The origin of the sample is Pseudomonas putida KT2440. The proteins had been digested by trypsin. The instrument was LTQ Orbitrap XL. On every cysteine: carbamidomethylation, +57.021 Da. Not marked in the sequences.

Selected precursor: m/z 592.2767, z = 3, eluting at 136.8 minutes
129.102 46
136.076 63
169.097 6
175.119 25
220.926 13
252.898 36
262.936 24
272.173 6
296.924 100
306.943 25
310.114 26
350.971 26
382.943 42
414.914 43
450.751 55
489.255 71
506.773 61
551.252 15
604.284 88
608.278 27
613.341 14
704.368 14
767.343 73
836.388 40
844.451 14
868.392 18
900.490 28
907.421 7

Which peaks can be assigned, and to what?
mz,ion
604.284,y4
767.343,y5
489.255,y3
136.076,Imm-Y
836.388,b8
608.278,b6
310.114,b3
175.119,y1
868.392,y6
551.252,b5
907.421,b9

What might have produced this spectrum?
DGHLQGLDATYDWQR (confident)

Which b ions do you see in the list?
b3, b5, b6, b8 and b9.